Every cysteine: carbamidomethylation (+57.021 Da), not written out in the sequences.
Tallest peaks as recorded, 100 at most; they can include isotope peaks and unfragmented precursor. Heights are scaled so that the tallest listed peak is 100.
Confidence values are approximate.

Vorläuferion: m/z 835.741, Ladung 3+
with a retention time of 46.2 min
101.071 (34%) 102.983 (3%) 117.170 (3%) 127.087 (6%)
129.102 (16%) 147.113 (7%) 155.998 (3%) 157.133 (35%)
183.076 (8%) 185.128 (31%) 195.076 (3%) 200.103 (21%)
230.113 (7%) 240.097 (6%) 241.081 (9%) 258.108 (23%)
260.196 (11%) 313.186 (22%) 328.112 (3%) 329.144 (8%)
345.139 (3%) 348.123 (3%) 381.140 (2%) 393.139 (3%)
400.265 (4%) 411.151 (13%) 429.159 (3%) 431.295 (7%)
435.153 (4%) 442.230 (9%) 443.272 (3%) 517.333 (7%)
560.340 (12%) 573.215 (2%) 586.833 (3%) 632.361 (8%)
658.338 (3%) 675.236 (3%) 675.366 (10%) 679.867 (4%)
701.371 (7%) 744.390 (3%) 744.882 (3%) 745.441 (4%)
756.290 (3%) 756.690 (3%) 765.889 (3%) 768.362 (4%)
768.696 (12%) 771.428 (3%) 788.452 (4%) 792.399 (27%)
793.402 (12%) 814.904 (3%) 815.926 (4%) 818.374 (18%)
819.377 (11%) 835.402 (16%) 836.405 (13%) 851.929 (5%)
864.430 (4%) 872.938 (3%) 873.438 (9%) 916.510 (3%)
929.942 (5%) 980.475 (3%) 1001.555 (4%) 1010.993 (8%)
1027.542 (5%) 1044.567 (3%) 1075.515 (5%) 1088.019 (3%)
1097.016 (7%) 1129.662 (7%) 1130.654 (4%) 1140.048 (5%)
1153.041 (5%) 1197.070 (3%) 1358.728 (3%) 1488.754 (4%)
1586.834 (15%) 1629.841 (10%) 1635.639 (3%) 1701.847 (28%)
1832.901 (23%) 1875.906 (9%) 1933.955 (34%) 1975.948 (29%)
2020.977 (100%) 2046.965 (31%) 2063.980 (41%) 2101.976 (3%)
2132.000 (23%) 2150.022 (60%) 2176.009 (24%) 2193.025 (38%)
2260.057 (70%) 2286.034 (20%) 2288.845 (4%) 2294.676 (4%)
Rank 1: LAQESTMDVENDKQQLDEK[+43.0058]LK [90%]
PTMs: carbamylation on K19
Chemical formula: C103H173N29O41S
Theoretical neutral mass: 2504.2064 Da
Intensity explained: 36%
Bond coverage: 17 of 20
Protein match: Myosin-1 (Myh1, Q5SX40)
Location: 1068-1088
Taxon: Mus musculus
Measured neutral mass: 2504.201 Da
Fragment matches:
| m/z | ion |
|---|---|
| 2063.980 | y17 |
| 2193.025 | y18 |
| 157.133 | a2 |
| 101.071 | imm Q |
| 185.128 | b2 |
| 2046.965 | y17-17 |
| 2176.009 | y18-17 |
| 313.186 | b3 |
| 129.102 | y1-18 |
| 560.340 | y4 |
| 260.196 | y2 |
| 675.366 | y5 |
| 1629.841 | y13 |
| 442.230 | b4 |
| 1875.906 | y15 |
| 329.144 | internal-AQE |
| 701.371 | y11(2+) |
| 1097.016 | y18(2+) |
| 431.295 | y3 |
| 147.113 | y1 |
| 1027.542 | y8-17 |
| 929.942 | y15-17(2+) |
| 864.430 | y14-17(2+) |
| 788.452 | y6 |
| 435.153 | internal-STMD |
| 872.938 | y14(2+) |
| 771.428 | y6-17 |
| 1044.567 | y8 |
| 586.833 | y9(2+) |
| 348.123 | internal-TMD |
| 1088.019 | y18-18(2+) |
| 658.338 | y5-17 |
| 765.889 | y12(2+) |
| 916.510 | y7 |
| 980.475 | y16-17(2+) |
| 345.139 | internal-QES |

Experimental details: Sample organism: Mus musculus. The sample: genotype: PABPN1 knockdown (shRNA); extract: acetyl-lysine peptide enrichment. Peptides were produced with trypsin as the protease. Data were collected on Q Exactive.